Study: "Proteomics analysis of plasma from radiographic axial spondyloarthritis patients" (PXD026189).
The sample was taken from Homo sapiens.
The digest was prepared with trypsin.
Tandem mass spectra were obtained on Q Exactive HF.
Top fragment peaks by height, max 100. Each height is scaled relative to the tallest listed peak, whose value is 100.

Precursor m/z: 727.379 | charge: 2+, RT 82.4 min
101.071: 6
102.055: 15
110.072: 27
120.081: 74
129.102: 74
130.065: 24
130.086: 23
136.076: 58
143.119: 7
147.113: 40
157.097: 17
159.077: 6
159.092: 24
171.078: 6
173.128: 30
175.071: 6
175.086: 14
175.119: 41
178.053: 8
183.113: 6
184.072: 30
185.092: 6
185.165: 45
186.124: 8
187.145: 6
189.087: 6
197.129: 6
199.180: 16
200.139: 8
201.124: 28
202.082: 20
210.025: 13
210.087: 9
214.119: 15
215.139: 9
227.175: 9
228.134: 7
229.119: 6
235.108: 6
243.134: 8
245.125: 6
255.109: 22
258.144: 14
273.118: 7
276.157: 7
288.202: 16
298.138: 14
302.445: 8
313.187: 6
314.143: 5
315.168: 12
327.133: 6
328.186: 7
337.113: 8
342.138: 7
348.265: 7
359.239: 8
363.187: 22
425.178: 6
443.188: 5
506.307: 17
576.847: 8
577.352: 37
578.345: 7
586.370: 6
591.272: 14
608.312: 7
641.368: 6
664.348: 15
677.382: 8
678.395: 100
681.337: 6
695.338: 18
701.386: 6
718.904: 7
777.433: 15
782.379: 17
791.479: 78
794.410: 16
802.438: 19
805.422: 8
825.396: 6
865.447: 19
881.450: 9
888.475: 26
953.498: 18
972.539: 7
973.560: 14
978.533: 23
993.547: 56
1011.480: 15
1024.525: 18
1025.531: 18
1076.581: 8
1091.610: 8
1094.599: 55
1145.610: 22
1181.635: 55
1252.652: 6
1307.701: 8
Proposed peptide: GGSASTW(+15.99)LTAFALR [highly likely]
Modifications: oxidation on W7
Intensity explained: 38%
Cleavages seen: 11 of 13
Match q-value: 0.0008
From protein: Complement C5 (C5, P01031)
Measured neutral mass: 1452.743 Da
Residues the ladder does not order: G1-S3
Peak identities: 175.119 is y1+, 288.202 is y2+, 359.239 is y3+, 506.307 is y4+, 577.352 is y5+, 678.395 is y6+, 791.479 is y7+, 993.547 is y8+, 1094.599 is y9+, 1181.635 is y10+, 1252.652 is y11+, 202.082 is b3+, 273.118 is b4+, 1076.581 is y9-H2O+, 184.072 is b3-H2O+, 255.109 is b4-H2O+, 342.138 is b5-H2O+, 443.188 is b6-H2O+, 245.125 is a4+, 120.081 is imm F, 159.092 is imm W